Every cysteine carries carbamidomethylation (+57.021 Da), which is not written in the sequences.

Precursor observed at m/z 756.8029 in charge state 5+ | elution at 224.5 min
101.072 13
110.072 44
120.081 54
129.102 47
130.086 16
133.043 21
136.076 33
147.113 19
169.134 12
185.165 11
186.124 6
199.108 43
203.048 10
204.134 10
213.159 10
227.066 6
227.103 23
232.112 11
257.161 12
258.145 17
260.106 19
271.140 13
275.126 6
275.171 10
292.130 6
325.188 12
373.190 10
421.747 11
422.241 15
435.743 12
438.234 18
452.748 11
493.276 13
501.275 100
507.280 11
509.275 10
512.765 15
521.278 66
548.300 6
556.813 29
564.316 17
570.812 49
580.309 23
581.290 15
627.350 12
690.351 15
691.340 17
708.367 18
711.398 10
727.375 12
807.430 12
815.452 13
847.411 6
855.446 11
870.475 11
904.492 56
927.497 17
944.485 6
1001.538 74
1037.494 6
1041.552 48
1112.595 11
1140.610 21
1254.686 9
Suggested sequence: PENFRLLGNVLVCVLAHHFGKEFTPPVQAAYQK
Conf.: good
Precursor mass error: +0.3 ppm | Bonds covered: 15 of 32 | Precursor neutral mass: 3778.978 Da
Assigned peaks:
* 501.275 = y(9)(2+)
* 1001.538 = y(9)
* 521.278 = b(9)(2+)
* 904.492 = y(8)
* 120.081 = Imm-F
* 570.812 = b(10)(2+)
* 1041.552 = b(9)
* 129.102 = y(1)-H2O
* 110.072 = Imm-H
* 199.108 = a(2)
* 136.076 = Imm-Y
* 580.309 = y(5)
* 227.103 = b(2)
* 1140.610 = b(10)
* 133.043 = Imm-C(cam)
* 147.113 = y(1)
* 260.106 = VC internal
* 438.234 = y(3)
* 708.367 = y(6)
* 691.340 = y(6)-NH3
* 564.316 = PPVQAA internal
* 258.145 = y(2)-NH3
* 927.497 = b(8)
* 130.086 = y(1)-NH3
* 512.765 = b(9)-NH3(2+)
* 422.241 = PPVQ internal
* 271.140 = GNV internal
* 493.276 = PPVQA internal
* 101.072 = Imm-Q
* 807.430 = y(7)
* 435.743 = b(7)(2+)
* 627.350 = b(11)(2+)
* 257.161 = y(2)-H2O
* 325.188 = PVQ internal
* 452.748 = y(8)(2+)
* 870.475 = b(7)
* 185.165 = VL-CO internal
* 232.112 = VC-CO internal
* 213.159 = VL internal
* 373.190 = LVC internal
* 509.275 = y(4)
* 275.171 = y(2)
* 275.126 = HH internal
* 186.124 = GK internal
* 292.130 = YQ internal

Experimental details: The origin of the sample is Homo sapiens. Sample details: material: peripheral blood mononuclear cells; treatment: inflammatory stimulation; extract: cytoplasmic protein fraction; method: Q Exactive, shotgun LC-MS/MS. Ion dissociation was performed by HCD.